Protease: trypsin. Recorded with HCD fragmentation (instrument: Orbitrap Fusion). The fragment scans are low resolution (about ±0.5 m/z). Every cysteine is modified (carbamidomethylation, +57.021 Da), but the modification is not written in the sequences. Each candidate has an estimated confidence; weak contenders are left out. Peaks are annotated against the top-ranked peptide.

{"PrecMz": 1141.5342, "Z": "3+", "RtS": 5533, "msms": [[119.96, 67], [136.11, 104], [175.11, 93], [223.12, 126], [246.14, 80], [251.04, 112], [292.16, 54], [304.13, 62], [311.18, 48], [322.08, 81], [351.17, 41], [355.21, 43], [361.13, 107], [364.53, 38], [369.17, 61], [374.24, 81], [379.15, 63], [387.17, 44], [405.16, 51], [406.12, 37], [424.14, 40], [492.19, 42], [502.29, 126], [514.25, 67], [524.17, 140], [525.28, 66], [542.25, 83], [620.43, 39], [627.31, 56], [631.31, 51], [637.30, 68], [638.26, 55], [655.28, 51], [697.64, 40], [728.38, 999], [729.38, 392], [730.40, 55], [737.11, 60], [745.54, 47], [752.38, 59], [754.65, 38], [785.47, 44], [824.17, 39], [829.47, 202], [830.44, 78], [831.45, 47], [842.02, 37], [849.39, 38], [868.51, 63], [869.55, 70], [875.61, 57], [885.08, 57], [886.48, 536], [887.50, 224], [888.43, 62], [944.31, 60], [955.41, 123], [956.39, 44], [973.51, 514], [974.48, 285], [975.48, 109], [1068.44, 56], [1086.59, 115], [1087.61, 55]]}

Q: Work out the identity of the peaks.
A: 136.11 (imm Y), 175.11 (y1), 223.12 (a2), 246.14 (y2), 251.04 (b2), 304.13 (b3-18), 322.08 (b3), 351.17 (a4), 361.13 (b4-18), 374.24 (y3), 379.15 (b4), 502.29 (y4), 514.25 (a5), 524.17 (b5-18), 525.28 (b5-18 iso1), 542.25 (b5), 627.31 (a6), 631.31 (y5), 637.30 (b6-18), 655.28 (b6), 728.38 (y6), 729.38 (y6 iso1), 829.47 (y7), 830.44 (y7 iso1), 868.51 (y8-18), 886.48 (y8), 887.50 (y8 iso1), 955.41 (y9-18 or y26-18^3+), 973.51 (y9), 974.48 (y9 iso1), 1086.59 (y10), 1087.61 (y10 iso1)

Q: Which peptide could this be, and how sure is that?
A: SYAGYLSSDFDKTNFAFYGTTLSGTPEQQAR
Reliability: 0.99

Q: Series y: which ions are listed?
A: y1, y2, y3, y4, y5, y6, y7, y8, y9 and y10.